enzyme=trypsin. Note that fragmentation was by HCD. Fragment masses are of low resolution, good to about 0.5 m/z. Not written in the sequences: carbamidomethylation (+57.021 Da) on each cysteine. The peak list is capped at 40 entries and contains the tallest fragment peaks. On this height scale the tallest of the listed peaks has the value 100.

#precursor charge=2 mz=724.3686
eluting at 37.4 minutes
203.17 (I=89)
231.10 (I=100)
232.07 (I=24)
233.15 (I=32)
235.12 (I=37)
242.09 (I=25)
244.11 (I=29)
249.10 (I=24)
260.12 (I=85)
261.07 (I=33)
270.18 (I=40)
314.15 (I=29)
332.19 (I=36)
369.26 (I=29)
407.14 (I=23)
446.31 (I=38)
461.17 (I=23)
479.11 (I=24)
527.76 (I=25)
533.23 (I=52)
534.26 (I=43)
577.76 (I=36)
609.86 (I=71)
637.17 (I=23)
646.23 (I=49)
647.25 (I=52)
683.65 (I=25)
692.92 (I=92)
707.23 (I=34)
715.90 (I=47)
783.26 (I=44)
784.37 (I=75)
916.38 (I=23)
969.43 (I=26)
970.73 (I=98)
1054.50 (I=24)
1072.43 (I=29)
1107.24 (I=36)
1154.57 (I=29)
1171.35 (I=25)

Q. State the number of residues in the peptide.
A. It contains 12 residues.

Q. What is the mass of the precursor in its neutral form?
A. Evaluating 2 × (m/z − 1.00728) gives 1446.723 Da.

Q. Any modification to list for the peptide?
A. The answer is yes: oxidation on M4.

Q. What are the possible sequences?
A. TETM[Oxidation]WHLSSVIK, probability 99%

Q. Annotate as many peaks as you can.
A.
203.17,a_2
231.10,b_2
242.09,y_2-H2O
260.12,y_2
314.15,b_3-H2O
332.19,b_3
446.31,y_4
461.17,b_4-H2O
479.11,b_4
533.23,y_5
637.17,a_5
646.23,y_6
647.25,b_5-H2O
783.26,y_7
969.43,y_8

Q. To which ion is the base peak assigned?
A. m/z 231.10 represents b_2, namely the first 2 residues (TE), charge 1+.